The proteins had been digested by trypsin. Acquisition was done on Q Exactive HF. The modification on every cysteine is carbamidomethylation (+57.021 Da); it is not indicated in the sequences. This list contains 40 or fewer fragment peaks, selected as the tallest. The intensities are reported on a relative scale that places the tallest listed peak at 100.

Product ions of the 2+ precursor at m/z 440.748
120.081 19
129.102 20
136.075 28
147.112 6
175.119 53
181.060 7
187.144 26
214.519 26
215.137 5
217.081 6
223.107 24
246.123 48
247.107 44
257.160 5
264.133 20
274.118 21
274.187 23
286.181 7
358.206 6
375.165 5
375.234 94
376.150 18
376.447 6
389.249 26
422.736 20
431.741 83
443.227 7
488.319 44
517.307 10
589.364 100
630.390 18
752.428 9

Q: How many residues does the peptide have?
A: 7 amino acid residues.

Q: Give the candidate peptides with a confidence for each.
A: QYTLTVR
Confidence: very strong, 99%

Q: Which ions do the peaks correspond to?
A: Y immonium at 136.075, y1+ at 175.119, TL-CO internal at 187.144, TL internal at 215.137, y2-NH3+ at 257.160, a2+ at 264.133, b2-H2O+ at 274.118, y2+ at 274.187, y5-H2O++ at 286.181, y3-NH3+ at 358.206, b3-H2O+ at 375.165, y3+ at 375.234, b3-NH3+ at 376.150, p-H2O++ at 431.741, y4+ at 488.319, y5+ at 589.364, y6+ at 752.428

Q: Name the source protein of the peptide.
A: Protocadherin fat-like protein (M1SUQ8), residues 744 to 750 (shared; other genes: 2).

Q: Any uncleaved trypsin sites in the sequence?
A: Count: 0.

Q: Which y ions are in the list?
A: y1, y2, y3, y4, y5 and y6.